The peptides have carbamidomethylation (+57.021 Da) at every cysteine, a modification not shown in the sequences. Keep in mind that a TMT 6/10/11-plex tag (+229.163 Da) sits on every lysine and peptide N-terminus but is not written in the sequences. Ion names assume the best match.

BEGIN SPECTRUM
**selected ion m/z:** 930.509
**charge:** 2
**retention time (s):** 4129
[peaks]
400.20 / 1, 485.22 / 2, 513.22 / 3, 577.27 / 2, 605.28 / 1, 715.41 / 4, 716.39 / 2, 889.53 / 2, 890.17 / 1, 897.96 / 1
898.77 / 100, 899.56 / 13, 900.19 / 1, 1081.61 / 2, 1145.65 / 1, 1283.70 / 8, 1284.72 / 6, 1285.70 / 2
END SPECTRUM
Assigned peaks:
715.41	y7
1283.70	y12
577.27	b3 +M[Oxidation]SL
1145.65	b8
716.39	y7 13C
1284.72	y12 13C
ID: M[Oxidation]SLPQVEDIVAAVSR (60%)
Measured neutral mass: 1859.003 Da

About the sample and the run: The sample under study is from Pelagomonas calceolata. Experimental condition: strain: CCMP1756; material: cells; medium: Aquil synthetic seawater; mixed conditions: iron replete, deplete and resupply at high and low light, day and night, plus pooled reference; fraction: 4. Proteins were digested with trypsin. Precursors were fragmented using CID; instrument: LTQ Orbitrap Velos. Expect fragment mass errors of up to 0.5 m/z.